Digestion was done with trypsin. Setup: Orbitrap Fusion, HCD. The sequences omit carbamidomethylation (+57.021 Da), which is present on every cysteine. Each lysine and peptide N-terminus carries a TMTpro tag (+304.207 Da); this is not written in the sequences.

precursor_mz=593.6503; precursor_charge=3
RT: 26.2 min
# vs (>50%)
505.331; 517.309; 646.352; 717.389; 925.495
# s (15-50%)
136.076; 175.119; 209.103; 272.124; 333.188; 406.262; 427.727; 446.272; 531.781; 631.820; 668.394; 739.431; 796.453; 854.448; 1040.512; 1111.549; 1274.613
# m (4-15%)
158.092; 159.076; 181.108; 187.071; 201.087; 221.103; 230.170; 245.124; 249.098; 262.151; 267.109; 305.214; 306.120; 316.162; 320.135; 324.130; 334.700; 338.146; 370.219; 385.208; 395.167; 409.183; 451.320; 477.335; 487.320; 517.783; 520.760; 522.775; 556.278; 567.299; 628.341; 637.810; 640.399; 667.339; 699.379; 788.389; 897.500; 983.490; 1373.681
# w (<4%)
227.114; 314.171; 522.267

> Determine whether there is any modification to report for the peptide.
No, none to report.

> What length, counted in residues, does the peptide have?
Length: 14 residues.

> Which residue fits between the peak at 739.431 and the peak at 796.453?
gap=57.022; residue=glycine (G); residue mass=57.021

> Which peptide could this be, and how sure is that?
TVYAGEHAEAIASR
P(correct): 99%

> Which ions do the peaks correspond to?
136.076  imm(Y)
158.092  y1-NH3
159.076  internal-AS
175.119  y1
181.108  internal-HA-CO
187.071  internal-GE
201.087  internal-AE
209.103  internal-HA
245.124  y2-NH3
249.098  internal-EH-H2O
262.151  y2
267.109  internal-EH
272.124  internal-AEA
305.214  whole tag
306.120  internal-GEH-H2O
314.171  internal-EAI
316.162  y3-NH3
320.135  internal-EHA-H2O
324.130  internal-GEH
333.188  y3
338.146  internal-EHA
385.208  internal-AEAI
395.167  internal-AGEH
406.262  b1
409.183  internal-HAEA
427.727  y8²⁺
446.272  y4
477.335  a2
487.320  b2-H2O
505.331  b2
517.309  y5
520.760  y10²⁺
522.775  b7-H2O²⁺
531.781  b7²⁺
556.278  y11²⁺
567.299  b8²⁺
628.341  y6-H2O
631.820  b9²⁺
637.810  y12²⁺
640.399  a3
646.352  y6
667.339  b10²⁺
668.394  b3
699.379  y7-H2O
717.389  y7
739.431  b4
796.453  b5
854.448  y8
897.500  a6
925.495  b6
983.490  y9
1040.512  y10
1111.549  y11
1274.613  y12
1373.681  y13

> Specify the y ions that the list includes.
y1, y2, y3, y4, y5, y6, y7, y8, y9, y10, y11, y12 and y13.